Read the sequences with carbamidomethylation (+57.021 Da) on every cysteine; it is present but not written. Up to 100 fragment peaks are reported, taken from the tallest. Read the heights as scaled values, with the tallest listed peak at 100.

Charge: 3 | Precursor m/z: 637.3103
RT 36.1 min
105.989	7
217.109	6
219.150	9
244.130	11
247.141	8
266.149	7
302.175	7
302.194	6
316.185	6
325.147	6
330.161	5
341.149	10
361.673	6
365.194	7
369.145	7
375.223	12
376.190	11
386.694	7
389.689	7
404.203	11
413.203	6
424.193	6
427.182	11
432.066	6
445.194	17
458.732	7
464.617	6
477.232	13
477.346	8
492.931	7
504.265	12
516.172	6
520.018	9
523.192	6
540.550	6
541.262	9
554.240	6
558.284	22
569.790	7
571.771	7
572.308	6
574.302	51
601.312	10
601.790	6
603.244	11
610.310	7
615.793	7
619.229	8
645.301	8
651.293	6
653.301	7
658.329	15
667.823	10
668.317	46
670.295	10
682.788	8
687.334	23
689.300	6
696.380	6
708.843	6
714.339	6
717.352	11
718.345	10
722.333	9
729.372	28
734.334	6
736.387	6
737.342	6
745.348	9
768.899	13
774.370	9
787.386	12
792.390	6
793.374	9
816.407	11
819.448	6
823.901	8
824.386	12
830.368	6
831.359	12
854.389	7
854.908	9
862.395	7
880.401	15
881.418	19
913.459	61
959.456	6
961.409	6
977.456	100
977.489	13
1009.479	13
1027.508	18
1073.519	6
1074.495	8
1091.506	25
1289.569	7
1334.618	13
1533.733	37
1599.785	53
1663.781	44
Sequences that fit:
* FVETVDKNPSAM(+15.99)AELDK (0.99)
Molecular formula: C82H132N20O30S; Monoisotopic mass: 1908.9139 Da; Bonds covered: 13 of 16; From protein: Multiple inositol polyphosphate phosphatase 1 (LOC115193758, A0A673ZKG2); Position in protein: 216-232; Order taken from the database: F1-V2, L15-K17
Annotated peaks: 219.150: a2; 244.130: y2-H2O; 247.141: b2; 361.673: y6++; 375.223: y3; 376.190: b3; 445.194: int ETVD; 458.732: b8-NH3++; 477.232: b4; 504.265: y4; 558.284: b5-H2O; 601.790: y11-NH3++; 603.244: int PSAM(+15.99)AE; 610.310: y11++; 667.823: y12++; 668.317: b12++; 708.843: y13-NH3++; 717.352: y13++; 722.333: y6; 729.372: y7-CH4SO; 793.374: y7; 816.407: y8-CH4SO; 862.395: y8-H2O; 880.401: y8; 913.459: y9-CH4SO; 959.456: y9-H2O; 977.456: y9; 1027.508: y10-CH4SO; 1074.495: y10-NH3; 1091.506: y10; 1334.618: y12; 1599.785: y15-CH4SO; 1663.781: y15

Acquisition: Digested with trypsin. The experiment used timsTOF Pro as its mass spectrometer.